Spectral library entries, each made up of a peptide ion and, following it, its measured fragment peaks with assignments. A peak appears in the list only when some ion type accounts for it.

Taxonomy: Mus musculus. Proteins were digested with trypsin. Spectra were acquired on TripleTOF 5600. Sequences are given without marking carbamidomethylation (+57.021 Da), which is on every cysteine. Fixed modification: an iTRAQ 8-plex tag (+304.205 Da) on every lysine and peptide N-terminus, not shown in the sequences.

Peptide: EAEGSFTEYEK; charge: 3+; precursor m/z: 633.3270
> 1155.5662, 22 [b8]
> 1026.4952, 28 [b7]
> 1008.5020, 20 [b7-H2O]
> 973.4955, 19 [y5]
> 925.4426, 20 [b6]
> 872.4437, 30 [y4]
> 778.3832, 53 [b5]
> 760.3772, 54 [b5-H2O]
> 743.4301, 55 [y3]
> 691.3512, 76 [b4]
> 580.3666, 67 [y2]
> 505.2877, 49 [b2]
> 451.3123, 60 [y1]
> 434.2545, 100 [b1]
> 406.2609, 18 [a1]
> 305.2118, 57 [intact tag]
> 136.0748, 94 [imm. Y]
How sure: high

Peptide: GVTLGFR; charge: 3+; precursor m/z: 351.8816
> 593.3414, 18 [y5]
> 576.3207, 1 [y5-NH3]
> 575.3301, 1 [y5-H2O]
> 562.3495, 6 [b3]
> 544.3390, 11 [b3-H2O]
> 534.3538, 1 [a3]
> 492.2951, 24 [y4]
> 475.2660, 4 [y4-NH3]
> 461.3018, 20 [b2]
> 433.3070, 19 [a2]
> 379.2102, 50 [y3]
> 362.2329, 100 [b1]
> 361.1970, 1 [y3-H2O]
> 334.2372, 2 [a1]
> 322.1889, 5 [y2]
> 305.2106, 16 [intact tag]
> 305.1606, 7 [y2-NH3]
> 215.1384, 3 [internal TL]
> 205.0970, 6 [internal GF]
> 197.1274, 1 [internal TL-H2O]
> 187.1442, 26 [internal TL-CO]
> 177.1020, 23 [internal GF-CO]
> 175.1189, 25 [y1]
> 171.1120, 1 [internal LG]
> 158.0922, 16 [y1-NH3]
> 143.1179, 3 [internal LG-CO]
> 112.0860, 3 [imm. R-NH3]
How sure: high

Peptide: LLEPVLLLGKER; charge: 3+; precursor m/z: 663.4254
> 1988.2515, 97 [parent]
> 1328.8606, 35 [y9]
> 1231.8236, 15 [y8]
> 1132.7352, 48 [y7]
> 1019.6518, 59 [y6]
> 906.5684, 53 [y5]
> 856.5393, 27 [b5]
> 843.0531, 12 [b10++]
> 793.4890, 54 [y4]
> 776.4636, 25 [y4-NH3]
> 736.4489, 22 [y3]
> 660.4112, 100 [b3]
> 632.4301, 16 [a3]
> 566.8640, 15 [y7++]
> 531.3695, 45 [b2]
> 418.2912, 88 [b1]
> 390.3045, 25 [a1]
> 175.1180, 40 [y1]
How sure: high

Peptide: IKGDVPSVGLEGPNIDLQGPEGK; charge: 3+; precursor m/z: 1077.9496
> 3231.8198, 49 [parent]
> 2111.1353, 22 [y18]
> 1972.1284, 39 [b14]
> 1761.0312, 34 [b12]
> 1471.7975, 23 [y11]
> 1461.8770, 86 [b9]
> 1404.8605, 22 [b8]
> 1386.8303, 21 [b8-H2O]
> 1305.7936, 14 [b7]
> 1287.7917, 19 [b7-H2O]
> 1157.1641, 14 [b17++]
> 1148.6639, 16 [b17-NH3++]
> 1147.6162, 27 [y8]
> 1121.7113, 75 [b5]
> 1100.6407, 21 [b16++]
> 1032.6111, 18 [y7]
> 1022.6469, 94 [b4]
> 919.5247, 16 [y6]
> 902.4873, 47 [y6-NH3]
> 901.5200, 33 [y6-H2O]
> 852.5159, 39 [b11++]
> 850.5825, 43 [b2]
> 791.4691, 100 [y5]
> 734.4414, 63 [y4]
> 693.9297, 16 [b8-H2O++]
> 681.3539, 14 [internal PNIDLQ]
> 653.3973, 23 [b7++]
> 637.3915, 23 [y3]
> 605.3519, 16 [internal KGD]
> 508.3456, 27 [y2]
> 451.3141, 37 [y1]
> 440.2095, 28 [internal PNID]
> 418.2912, 45 [b1]
> 269.1221, 16 [internal GPN]
How sure: high